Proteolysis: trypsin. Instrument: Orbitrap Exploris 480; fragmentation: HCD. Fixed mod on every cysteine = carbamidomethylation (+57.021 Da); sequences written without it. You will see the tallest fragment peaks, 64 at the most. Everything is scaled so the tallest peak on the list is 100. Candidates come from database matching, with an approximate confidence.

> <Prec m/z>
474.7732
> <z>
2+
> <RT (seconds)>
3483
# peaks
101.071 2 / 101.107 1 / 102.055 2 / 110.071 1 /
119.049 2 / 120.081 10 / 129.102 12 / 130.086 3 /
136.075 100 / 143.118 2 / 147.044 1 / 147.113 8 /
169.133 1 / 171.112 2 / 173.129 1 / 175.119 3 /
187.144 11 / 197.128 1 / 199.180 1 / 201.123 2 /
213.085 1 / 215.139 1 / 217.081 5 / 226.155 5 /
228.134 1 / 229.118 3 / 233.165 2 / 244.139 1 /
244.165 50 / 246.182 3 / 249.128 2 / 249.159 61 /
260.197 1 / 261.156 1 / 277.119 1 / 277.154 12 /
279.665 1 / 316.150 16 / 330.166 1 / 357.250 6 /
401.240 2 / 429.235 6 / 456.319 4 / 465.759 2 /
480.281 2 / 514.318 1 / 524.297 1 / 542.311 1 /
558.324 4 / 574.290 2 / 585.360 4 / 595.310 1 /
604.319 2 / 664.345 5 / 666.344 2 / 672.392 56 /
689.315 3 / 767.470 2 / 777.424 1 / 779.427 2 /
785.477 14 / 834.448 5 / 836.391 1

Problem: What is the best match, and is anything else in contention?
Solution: YLSEVLPK
Confidence: high
Competing matches: none

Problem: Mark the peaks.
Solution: Imm-K 101.11 | Imm-E 102.06 | y1-H2O 129.10 | y1-NH3 130.09 | Imm-Y 136.08 | y1 147.11 | internal LS-CO 173.13 | internal LS 201.12 | internal SE 217.08 | y2-H2O 226.16 | internal EV 229.12 | y2 244.17 | a2 249.16 | b2 277.15 | internal SEV 316.15 | internal LSE 330.17 | y3 357.25 | internal LSEV 429.24 | y4 456.32 | b5-H2O 574.29 | y5 585.36 | y6 672.39 | y7-H2O 767.47 | y7 785.48